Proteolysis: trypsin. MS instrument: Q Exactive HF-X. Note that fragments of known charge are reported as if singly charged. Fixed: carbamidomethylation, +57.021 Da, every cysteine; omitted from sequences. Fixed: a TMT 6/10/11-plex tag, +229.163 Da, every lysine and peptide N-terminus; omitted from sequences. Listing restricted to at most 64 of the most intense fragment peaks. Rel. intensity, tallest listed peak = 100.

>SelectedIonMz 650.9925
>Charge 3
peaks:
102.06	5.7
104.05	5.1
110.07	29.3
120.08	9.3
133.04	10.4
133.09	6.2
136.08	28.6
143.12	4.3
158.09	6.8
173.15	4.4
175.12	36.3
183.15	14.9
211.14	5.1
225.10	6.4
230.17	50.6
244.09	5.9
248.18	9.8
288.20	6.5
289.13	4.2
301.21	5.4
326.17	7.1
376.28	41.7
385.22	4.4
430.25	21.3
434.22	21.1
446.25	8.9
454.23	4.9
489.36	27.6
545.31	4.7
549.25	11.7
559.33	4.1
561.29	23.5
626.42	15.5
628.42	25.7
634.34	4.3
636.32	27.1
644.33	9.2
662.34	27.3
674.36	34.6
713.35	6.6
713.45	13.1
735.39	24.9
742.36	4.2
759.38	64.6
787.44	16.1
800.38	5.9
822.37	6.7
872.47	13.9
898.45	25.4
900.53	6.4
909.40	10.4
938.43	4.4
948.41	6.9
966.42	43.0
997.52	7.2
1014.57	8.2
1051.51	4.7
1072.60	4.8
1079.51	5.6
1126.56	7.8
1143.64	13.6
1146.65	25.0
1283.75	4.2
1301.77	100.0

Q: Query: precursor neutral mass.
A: Applying (m/z − 1.00728) × 3 yields 1949.956 Da.

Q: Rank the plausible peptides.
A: AEMTCSGILPIDQMR (high)

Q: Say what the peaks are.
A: 759.38 = y6; 230.17 = cleaved tag; 966.42 = b7; 175.12 = y1; 662.34 = b4; 636.32 = y11-H2O^2+; 561.29 = b3; 430.25 = b2; 434.22 = y3; 872.47 = y7; 549.25 = y4; 909.40 = b6; 133.04 = Imm-C(cam); 644.33 = b4-H2O; 326.17 = int PID; 948.41 = b7-H2O; 158.09 = y1-NH3; 822.37 = b5; 102.06 = Imm-E; 1079.51 = b8; 301.21 = b1; 104.05 = Imm-M; 454.23 = int PIDQ; 1051.51 = a8; 938.43 = a7; 634.34 = a4; 289.13 = y2-NH3; 742.36 = y6-NH3

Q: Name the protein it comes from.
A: Large subunit GTPase 1 homolog (LSG1, Q9H089), residues 451 to 465.

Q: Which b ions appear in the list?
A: b1, b2, b3, b4, b5, b6, b7 and b8.

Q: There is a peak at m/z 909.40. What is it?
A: m/z: 909.40 | Ion: b6 | Description: the first 6 residues (AEMTCS), charge 1+